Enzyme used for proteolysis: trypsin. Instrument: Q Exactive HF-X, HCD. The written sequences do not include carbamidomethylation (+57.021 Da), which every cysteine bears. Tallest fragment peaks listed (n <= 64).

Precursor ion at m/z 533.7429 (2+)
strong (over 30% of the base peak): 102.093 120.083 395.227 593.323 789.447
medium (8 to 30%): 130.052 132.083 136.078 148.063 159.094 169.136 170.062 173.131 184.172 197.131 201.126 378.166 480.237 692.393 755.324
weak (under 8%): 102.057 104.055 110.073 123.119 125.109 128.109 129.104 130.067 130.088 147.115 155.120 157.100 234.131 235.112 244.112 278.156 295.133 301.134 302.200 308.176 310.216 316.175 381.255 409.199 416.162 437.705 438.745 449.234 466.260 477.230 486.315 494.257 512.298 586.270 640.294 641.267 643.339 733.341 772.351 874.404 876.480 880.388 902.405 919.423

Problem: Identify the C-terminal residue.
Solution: E = glutamate.

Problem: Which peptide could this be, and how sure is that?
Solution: WGLHYDFE - very high, 99%

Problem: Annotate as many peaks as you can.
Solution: 120.08 -> Imm-F | 148.06 -> y1 | 159.09 -> Imm-W | 136.08 -> Imm-Y | 130.05 -> y1-18 | 110.07 -> Imm-H | 102.06 -> Imm-E | 295.13 -> y2 | 772.35 -> b6 | 880.39 -> y7 | 494.26 -> b4 | 244.11 -> b2 | 466.26 -> a4 | 919.42 -> b7